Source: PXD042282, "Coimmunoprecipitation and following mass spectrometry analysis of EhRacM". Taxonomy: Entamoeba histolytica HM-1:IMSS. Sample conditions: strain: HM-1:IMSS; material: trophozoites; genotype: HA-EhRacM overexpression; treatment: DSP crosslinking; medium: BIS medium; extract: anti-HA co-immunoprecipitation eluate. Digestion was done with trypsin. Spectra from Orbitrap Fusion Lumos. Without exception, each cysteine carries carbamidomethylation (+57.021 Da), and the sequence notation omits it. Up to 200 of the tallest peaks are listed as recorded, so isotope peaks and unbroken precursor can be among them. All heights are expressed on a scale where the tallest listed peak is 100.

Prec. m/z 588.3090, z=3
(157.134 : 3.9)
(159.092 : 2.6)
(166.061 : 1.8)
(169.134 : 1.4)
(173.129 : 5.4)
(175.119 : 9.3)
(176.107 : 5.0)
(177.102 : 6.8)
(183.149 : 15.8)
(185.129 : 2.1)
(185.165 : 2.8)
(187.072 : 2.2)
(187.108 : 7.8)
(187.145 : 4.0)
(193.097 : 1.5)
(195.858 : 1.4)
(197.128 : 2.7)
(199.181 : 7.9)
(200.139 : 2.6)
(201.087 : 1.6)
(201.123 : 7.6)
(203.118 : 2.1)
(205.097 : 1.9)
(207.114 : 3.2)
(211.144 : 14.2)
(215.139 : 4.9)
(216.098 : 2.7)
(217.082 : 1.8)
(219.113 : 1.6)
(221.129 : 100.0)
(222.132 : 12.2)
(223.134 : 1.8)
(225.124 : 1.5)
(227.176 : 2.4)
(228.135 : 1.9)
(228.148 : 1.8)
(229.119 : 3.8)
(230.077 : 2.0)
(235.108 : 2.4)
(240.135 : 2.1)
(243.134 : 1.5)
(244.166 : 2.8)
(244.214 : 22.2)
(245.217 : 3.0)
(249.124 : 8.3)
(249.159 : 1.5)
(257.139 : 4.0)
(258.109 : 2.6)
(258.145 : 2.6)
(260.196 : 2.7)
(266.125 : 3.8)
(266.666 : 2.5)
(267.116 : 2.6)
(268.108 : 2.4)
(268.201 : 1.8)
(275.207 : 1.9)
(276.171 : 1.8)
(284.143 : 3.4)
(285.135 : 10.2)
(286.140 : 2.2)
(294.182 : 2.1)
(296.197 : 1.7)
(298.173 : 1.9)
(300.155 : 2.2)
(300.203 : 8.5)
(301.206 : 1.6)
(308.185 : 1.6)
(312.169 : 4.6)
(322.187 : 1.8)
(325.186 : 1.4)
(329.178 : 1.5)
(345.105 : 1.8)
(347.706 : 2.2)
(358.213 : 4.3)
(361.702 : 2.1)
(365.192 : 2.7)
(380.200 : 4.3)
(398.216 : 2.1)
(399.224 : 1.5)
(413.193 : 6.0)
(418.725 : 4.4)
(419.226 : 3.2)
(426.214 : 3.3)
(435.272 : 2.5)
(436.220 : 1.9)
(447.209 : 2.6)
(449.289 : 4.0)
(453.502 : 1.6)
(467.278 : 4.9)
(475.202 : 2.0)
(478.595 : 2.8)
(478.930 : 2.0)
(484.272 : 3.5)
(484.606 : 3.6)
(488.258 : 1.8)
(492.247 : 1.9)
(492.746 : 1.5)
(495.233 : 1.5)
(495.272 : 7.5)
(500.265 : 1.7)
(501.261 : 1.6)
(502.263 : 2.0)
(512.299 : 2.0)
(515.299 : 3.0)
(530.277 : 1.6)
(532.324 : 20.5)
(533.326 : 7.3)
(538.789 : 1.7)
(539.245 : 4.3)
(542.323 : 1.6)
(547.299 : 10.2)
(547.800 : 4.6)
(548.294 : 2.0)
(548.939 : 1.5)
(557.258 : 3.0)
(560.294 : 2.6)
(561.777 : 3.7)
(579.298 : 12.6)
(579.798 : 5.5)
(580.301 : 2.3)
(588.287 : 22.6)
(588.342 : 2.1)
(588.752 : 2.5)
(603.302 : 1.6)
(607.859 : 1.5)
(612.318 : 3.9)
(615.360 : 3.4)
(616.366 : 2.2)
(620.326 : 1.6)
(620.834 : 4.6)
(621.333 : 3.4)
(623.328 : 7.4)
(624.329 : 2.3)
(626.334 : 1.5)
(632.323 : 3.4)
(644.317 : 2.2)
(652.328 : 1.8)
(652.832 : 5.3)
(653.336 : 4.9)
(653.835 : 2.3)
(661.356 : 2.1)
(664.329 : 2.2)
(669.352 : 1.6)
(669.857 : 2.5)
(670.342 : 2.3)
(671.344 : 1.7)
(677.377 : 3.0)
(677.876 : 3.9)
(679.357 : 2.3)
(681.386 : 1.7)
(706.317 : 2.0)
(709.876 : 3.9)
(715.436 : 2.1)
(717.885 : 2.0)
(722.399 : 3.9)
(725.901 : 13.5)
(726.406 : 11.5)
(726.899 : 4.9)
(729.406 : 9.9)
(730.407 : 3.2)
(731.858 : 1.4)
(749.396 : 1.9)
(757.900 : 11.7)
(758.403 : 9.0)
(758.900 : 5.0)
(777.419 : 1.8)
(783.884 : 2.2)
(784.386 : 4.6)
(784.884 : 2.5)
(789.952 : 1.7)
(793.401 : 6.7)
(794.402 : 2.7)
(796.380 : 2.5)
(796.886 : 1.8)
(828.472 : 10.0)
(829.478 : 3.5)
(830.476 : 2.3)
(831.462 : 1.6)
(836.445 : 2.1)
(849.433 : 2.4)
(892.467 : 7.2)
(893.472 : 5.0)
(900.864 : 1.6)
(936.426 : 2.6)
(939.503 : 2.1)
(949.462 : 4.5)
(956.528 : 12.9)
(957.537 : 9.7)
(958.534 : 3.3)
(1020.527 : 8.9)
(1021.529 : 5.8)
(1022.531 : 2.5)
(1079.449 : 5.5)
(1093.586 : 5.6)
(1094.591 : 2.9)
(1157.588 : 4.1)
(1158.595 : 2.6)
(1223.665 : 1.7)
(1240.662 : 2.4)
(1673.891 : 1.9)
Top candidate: TFPLFHQVNM(ox)PLFR
Match confidence: 0.99
PTMs: oxidation on M10 | Intensity explained: 49% | Cleavages seen: 11 of 13 | Protein match: protein disulfide-isomerase (EHI_110350, C4LU87) | Protein positions: 227-240 | Organism: Entamoeba histolytica | Precursor neutral mass: 1761.905 Da | Stretches of unproven order: T1-F2, P3-L4
Ions assigned: 175.119 -> y(1), 221.129 -> a(2), 222.132 -> a(2) M+1, 223.134 -> a(2) M+2, 249.124 -> b(2), 266.666 -> y(4)^2, 322.187 -> y(2), 358.213 -> int(FPL), 365.192 -> int(HQV), 398.216 -> int(LFH), 413.193 -> int(FHQ), 435.272 -> y(3), 495.272 -> int(PLFH), 515.299 -> y(4)-NH3, 532.324 -> y(4), 533.326 -> y(4) M+1, 547.299 -> y(9)-CH4SO^2, 547.800 -> y(9)-CH4SO^2 M+1, 579.298 -> y(9)^2, 579.798 -> y(9)^2 M+1, 580.301 -> y(9)^2 M+2, 615.360 -> y(5)-CH4SO, 616.366 -> y(5)-CH4SO M+1, 620.834 -> y(10)-CH4SO^2, 621.333 -> y(10)-CH4SO^2 M+1, 623.328 -> int(PLFHQ), 624.329 -> int(PLFHQ) M+1, 644.317 -> y(10)-NH3^2, 652.832 -> y(10)^2, 653.336 -> y(10)^2 M+1, 653.835 -> y(10)^2 M+2, 679.357 -> y(5), 722.399 -> int(PLFHQV), 725.901 -> y(12)-CH4SO^2, 726.406 -> y(12)-CH4SO^2 M+1, 729.406 -> y(6)-CH4SO, 730.407 -> y(6)-CH4SO M+1, 757.900 -> y(12)^2, 758.403 -> y(12)^2 M+1, 758.900 -> y(12)^2 M+2, 793.401 -> y(6), 794.402 -> y(6) M+1, 828.472 -> y(7)-CH4SO, 829.478 -> y(7)-CH4SO M+1, 830.476 -> y(7)-CH4SO M+2, 892.467 -> y(7), 893.472 -> y(7) M+1, 956.528 -> y(8)-CH4SO, 957.537 -> y(8)-CH4SO M+1, 958.534 -> y(8)-CH4SO M+2, 1020.527 -> y(8), 1021.529 -> y(8) M+1, 1022.531 -> y(8) M+2, 1093.586 -> y(9)-CH4SO, 1094.591 -> y(9)-CH4SO M+1, 1157.588 -> y(9), 1158.595 -> y(9) M+1, 1240.662 -> y(10)-CH4SO